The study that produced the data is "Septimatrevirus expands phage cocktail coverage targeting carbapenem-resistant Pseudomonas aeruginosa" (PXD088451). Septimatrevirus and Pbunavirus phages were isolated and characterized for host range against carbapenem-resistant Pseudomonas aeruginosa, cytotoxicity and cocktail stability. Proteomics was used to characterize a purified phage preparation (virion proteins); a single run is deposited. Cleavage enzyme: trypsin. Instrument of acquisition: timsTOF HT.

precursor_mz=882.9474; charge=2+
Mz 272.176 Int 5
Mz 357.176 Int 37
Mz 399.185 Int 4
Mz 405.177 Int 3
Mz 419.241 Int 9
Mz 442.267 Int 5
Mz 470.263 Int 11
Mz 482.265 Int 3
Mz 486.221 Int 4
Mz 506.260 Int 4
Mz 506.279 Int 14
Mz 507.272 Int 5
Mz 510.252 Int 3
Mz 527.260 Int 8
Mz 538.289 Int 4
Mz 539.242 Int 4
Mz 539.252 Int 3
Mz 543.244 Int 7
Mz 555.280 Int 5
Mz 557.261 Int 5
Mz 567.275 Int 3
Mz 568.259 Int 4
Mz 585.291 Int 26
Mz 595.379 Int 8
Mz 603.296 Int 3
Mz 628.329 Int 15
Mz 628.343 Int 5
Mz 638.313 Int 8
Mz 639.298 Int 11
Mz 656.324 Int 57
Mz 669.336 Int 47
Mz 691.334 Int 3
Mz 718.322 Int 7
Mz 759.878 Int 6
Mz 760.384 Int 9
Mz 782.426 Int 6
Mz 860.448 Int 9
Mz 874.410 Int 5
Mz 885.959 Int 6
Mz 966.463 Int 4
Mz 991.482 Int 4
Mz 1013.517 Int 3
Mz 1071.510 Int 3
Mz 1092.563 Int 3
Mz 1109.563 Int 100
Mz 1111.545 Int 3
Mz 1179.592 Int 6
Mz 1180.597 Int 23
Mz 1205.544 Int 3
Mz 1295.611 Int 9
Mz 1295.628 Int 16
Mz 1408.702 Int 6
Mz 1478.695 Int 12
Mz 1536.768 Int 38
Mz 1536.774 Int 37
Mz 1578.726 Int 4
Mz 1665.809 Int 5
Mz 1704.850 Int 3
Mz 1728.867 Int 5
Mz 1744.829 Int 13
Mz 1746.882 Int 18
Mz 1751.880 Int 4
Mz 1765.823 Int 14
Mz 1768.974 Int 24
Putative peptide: VEQLDAPETIYSFPR
ID confidence: firm, 99%
PTMs: none | Mass error: +4.1 ppm | Share of listed intensity explained: 64% | Bond coverage: 11 of 14 | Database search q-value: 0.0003 | Measured neutral mass: 1763.880 Da | Order not shown by the fragments: P7-T9, P14-R15
Annotation:
272.176: y2
419.241: y3
506.279: y4
669.336: y5
782.426: y6
1109.563: y9
555.280: y9^2
1180.597: y10
1295.628: y11
1408.702: y12
1536.768: y13
1665.809: y14
357.176: b3
470.263: b4
585.291: b5
656.324: b6
759.878: y13-H2O^2
760.384: y13-NH3^2
567.275: b5-H2O
568.259: b5-NH3
638.313: b6-H2O
639.298: b6-NH3
442.267: a4
628.329: a6
399.185: internal APET
486.221: internal EQLD
691.334: internal PETIYS